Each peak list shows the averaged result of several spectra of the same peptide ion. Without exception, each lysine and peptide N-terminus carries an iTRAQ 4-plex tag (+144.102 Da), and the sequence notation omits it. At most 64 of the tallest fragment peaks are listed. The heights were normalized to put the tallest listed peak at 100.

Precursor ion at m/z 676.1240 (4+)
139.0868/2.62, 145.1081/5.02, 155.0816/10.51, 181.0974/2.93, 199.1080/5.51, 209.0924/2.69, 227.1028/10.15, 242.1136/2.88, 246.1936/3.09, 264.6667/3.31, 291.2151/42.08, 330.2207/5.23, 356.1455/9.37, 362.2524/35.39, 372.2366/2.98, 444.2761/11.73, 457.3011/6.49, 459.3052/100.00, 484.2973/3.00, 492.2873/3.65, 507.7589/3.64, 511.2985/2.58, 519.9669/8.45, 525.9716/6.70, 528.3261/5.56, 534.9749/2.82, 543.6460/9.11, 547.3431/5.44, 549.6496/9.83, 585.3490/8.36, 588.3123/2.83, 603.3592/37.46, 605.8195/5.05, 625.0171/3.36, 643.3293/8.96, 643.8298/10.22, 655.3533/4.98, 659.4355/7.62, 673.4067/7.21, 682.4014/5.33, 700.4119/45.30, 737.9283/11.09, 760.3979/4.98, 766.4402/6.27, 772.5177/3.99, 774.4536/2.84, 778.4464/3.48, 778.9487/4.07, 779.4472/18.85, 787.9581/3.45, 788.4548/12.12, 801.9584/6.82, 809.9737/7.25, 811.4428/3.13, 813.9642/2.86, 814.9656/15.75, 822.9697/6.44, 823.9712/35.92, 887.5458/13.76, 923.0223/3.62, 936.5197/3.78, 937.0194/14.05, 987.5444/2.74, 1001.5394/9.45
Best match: KLELDGEKETAPEEPGSPAK
Chance of being right: 0.99
Lower-ranked matches: n/a
Calculated monoisotopic mass: 2700.4669 Da
Stretches of unproven order: K1-E3, G6-K8, P12-E13, G16-S17
Peak assignments:
tag ion: 145.1081
int. PG: 155.0816
int. PE-28: 199.1080
int. PE-18: 209.0924
int. PE: 227.1028
int. PGS: 242.1136
y4-18^2: 264.6667
y1: 291.2151
b3^2: 330.2207
int. PEE: 356.1455
y2: 362.2524
b5^2: 444.2761
y3: 459.3052
b9^3: 492.2873
b10^3: 525.9716
y4-18: 528.3261
b11^3: 549.6496
y5-18: 585.3490
int. GEKE: 588.3123
y5: 603.3592
b13^3: 625.0171
b3: 659.4355
b8^2: 673.4067
y6-18: 682.4014
y6: 700.4119
b9^2: 737.9283
b4: 772.5177
b10-18^2: 779.4472
b10^2: 788.4548
y7-18: 811.4428
b11^2: 823.9712
b5: 887.5458
b13^2: 937.0194
b14^2: 1001.5394

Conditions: Taxon: Plasmodium falciparum. The fragmentation method was HCD.